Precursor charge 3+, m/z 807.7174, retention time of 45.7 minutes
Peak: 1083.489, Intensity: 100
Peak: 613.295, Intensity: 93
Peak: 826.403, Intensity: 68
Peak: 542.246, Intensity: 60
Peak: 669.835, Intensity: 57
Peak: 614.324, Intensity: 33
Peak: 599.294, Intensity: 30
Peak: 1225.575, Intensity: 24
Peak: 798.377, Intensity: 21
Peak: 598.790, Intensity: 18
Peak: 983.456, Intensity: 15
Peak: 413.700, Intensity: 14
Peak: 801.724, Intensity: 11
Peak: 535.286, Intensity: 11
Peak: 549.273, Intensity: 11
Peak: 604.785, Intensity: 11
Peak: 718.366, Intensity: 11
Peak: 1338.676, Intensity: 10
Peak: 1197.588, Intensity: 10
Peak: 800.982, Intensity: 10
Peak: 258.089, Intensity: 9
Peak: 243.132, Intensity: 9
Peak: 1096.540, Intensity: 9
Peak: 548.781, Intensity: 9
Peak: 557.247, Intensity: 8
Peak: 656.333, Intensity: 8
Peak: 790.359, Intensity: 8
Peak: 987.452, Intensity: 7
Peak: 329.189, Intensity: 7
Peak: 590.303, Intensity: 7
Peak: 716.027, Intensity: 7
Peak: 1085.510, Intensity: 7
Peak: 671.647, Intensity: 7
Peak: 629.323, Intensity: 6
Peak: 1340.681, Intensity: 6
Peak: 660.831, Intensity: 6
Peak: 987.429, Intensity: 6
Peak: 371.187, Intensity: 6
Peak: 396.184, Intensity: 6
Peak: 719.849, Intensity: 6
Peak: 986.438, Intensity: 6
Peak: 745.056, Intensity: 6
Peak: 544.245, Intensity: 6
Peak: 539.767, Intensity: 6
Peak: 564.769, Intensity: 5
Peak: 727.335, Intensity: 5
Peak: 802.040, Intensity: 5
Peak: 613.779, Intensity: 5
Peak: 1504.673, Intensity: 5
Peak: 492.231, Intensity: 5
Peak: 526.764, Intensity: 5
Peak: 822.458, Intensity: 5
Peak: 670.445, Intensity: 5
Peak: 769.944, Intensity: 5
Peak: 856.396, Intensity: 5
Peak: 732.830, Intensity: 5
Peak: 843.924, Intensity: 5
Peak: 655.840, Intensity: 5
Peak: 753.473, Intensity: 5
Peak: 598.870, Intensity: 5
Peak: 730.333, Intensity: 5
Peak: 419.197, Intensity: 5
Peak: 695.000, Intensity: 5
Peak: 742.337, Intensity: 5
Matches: {"PLHSYEQQLELPC[+57.0215]PDPSTPGR": "90%"}
Modifications: carbamidomethylation on C13; Molecular formula: C105H161N29O35S; Precursor error: -5.2 ppm; Matched intensity: 73%; Bond coverage: 9 of 20; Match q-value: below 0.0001; From protein: Mucin-6 (MUC6, Q6W4X9); Order not shown by the fragments: P1-E6, P14-D15, P16-T18, P19-R21
Ion assignments: 243.132 int(LE), 258.089 int(PC[+57.0215]), 329.189 y3, 413.700 y8++, 419.197 b7-H2O++, 492.231 b8++, 539.767 b9-H2O++, 542.246 y10++, 548.781 b9++, 598.790 y11++, 604.785 b10-NH3++, 613.295 b10++, 614.324 y6, 660.831 b11-H2O++, 669.835 b11++, 718.366 b12++, 719.849 y13++, 727.335 b6, 798.377 b13++, 801.724 p-H2O+++, 802.040 p-NH3+++, 826.403 y8, 983.456 b8, 986.438 y9, 987.452 b17-H2O++, 1083.489 y10, 1096.540 b9, 1197.588 a10, 1225.575 b10, 1338.676 b11

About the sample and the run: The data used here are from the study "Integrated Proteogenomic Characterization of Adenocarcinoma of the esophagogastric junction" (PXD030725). Sample species: Homo sapiens. The sample: material: esophagogastric junction tissue. The protease here was trypsin. Analysis was carried out on autoflex.